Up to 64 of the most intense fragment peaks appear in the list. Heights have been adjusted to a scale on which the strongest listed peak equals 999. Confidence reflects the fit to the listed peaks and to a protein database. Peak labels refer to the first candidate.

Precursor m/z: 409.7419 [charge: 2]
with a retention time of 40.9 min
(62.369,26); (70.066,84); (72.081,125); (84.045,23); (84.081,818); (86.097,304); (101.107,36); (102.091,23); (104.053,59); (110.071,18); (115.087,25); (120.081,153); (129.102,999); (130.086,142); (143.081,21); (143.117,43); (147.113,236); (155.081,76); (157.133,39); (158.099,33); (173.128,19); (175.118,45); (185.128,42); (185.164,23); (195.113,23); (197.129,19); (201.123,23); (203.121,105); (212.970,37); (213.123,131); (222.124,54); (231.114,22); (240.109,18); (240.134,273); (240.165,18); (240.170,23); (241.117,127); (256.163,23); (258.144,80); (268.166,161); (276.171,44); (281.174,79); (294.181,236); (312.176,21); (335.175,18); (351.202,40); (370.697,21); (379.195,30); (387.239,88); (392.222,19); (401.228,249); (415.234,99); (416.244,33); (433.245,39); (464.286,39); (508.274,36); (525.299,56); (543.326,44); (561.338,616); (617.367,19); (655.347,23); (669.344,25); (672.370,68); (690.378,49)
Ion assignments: 147.11 y1 +K; 294.18 y2 +F; 464.29 y4 +GI; 561.34 y5 +P; 281.17 y5++; 690.38 y6 +E; 258.14 b2 +KE; 525.30 b5 +PGI; 672.37 b6 +F; 129.10 y1-H2O; 130.09 y1-NH3; 276.17 y2-H2O; 240.13 b2-H2O; 241.12 b2-NH3; 508.27 b5-NH3; 655.35 b6-NH3; 101.11 a1; 401.23 p-NH3++; 155.08 int PG; 268.17 int PGI; 415.23 int PGIF; 70.07 immonium P; 84.05 immonium E-H2O; 84.08 immonium K-NH3; 86.10 immonium L/I; 120.08 immonium F
Match: KEPGIFK [secure, 98%]
Modified residues: none
Elemental formula: C39H63N9O10
Matched intensity: 78%
Bonds covered: 5 of 6
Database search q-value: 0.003
Source protein: Flavin-containing monooxygenase 3 (FMO3, Q8HYJ9)
Termini: one end was not made by the enzyme

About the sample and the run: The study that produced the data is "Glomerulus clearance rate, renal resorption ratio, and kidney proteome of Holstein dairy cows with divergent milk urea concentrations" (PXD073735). Organism(s): Bos taurus. Recorded for this sample: strain: German Holstein; material: kidney cortex and medulla; medium: total mixed ration, 15% crude protein. Peptides were generated by digestion with trypsin. Instrument used: Q Exactive HF.